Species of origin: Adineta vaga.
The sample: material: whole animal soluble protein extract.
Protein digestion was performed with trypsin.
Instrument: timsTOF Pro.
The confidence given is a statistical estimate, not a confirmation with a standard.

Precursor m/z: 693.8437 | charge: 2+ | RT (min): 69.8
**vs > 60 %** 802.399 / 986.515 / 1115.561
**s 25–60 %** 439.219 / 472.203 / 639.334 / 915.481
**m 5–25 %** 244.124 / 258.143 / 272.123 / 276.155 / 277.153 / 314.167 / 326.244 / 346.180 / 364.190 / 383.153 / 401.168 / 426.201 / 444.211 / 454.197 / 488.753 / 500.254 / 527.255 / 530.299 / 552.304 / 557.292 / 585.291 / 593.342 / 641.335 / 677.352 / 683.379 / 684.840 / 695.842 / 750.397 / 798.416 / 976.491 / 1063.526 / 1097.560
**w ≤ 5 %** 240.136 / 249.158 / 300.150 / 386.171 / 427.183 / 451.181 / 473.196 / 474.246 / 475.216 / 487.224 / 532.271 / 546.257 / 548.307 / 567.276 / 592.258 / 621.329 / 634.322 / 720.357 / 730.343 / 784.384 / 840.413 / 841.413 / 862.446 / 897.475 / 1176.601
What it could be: {"DGVEALYSLYEK": "99%"}
Modified residues: none; Theoretical neutral mass: 1385.6715 Da; Measured neutral mass: 1385.673 Da; Order not fixed by the main ion series: D1-V3, E11-K12
Fragment assignments: {"249.158": "int. LY-CO", "258.143": "y2-H2O", "272.123": "b3", "276.155": "y2", "277.153": "int. LY", "383.153": "b4-H2O", "401.168": "b4", "439.219": "y3", "444.211": "a5", "454.197": "b5-H2O", "472.203": "b5", "552.304": "y4", "557.292": "a6", "567.276": "b6-H2O", "585.291": "b6", "621.329": "y5-H2O", "639.334": "y5", "684.840": "prec-H2O++", "730.343": "b7-H2O", "784.384": "y6-H2O", "802.399": "y6", "897.475": "y7-H2O", "915.481": "y7", "986.515": "y8", "1097.560": "y9-H2O", "1115.561": "y9"}